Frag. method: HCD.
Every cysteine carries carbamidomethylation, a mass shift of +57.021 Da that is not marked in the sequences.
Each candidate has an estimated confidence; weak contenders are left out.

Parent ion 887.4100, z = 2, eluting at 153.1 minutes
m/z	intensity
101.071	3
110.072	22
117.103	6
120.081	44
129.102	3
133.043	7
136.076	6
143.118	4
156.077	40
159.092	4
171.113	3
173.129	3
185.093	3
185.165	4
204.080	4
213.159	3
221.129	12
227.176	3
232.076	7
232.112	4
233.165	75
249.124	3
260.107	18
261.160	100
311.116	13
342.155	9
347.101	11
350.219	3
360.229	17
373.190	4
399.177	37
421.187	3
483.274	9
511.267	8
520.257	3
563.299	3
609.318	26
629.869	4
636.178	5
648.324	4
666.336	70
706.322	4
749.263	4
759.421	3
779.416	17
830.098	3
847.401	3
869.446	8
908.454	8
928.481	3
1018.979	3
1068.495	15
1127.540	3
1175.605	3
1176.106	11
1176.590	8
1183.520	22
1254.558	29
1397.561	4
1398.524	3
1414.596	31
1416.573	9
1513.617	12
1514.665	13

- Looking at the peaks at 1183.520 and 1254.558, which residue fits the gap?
  The observed gap, 71.038, agrees with the residue mass of alanine (A), 71.037.

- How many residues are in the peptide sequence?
  It has 15 residues.

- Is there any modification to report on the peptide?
  Nope.

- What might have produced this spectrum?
  FLVCADCEIGPIGWH - high

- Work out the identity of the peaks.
  b(2)+	261.160
a(2)+	233.165
y(6)+	666.336
imm. F	120.081
y(1)+	156.077
y(3)+	399.177
y(12)+	1414.596
y(11)+	1254.558
y(5)+	609.318
imm. H	110.072
y(10)+	1183.520
int(VC)	260.107
b(3)+	360.229
y(7)+	779.416
y(9)+	1068.495
int(CAD)	347.101
y(2)+	342.155
y(8)+	908.454
imm. C(cam)	133.043
int(CA)	232.076
imm. W	159.092
int(IG-CO)	143.118
int(VC-CO)	232.112
int(LV-CO)	185.165
b(6)+	706.322
int(CA-CO)	204.080
int(LVC)	373.190
b(4)+	520.257
int(LV)	213.159
int(IG)	171.113

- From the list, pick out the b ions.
  b2, b3, b4 and b6.